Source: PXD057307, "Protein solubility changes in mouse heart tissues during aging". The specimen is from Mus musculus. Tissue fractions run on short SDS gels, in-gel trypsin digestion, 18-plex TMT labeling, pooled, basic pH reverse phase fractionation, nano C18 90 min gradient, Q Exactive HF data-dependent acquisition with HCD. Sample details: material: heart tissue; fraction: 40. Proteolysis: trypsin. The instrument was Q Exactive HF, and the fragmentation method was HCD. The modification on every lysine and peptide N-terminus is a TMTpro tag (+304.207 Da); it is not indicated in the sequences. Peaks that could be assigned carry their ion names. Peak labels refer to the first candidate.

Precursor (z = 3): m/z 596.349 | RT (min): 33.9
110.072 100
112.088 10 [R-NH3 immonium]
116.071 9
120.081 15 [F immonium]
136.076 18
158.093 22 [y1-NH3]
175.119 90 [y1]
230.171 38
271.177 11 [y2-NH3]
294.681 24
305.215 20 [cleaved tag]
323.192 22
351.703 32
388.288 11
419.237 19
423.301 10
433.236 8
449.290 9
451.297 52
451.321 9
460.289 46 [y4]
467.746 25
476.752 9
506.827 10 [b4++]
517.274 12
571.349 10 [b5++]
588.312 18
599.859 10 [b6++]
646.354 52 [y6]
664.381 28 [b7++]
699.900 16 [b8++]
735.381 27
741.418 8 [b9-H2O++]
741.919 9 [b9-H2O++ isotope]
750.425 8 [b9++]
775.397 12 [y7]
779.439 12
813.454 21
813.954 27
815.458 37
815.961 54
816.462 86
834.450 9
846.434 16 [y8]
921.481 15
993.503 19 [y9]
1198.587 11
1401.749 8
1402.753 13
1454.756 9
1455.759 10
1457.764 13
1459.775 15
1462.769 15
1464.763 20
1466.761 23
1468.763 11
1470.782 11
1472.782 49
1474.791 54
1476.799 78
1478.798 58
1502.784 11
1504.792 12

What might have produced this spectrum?
GKFAEGEATLR - secure, 99%

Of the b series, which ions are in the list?
b4, b5, b6, b7, b8 and b9.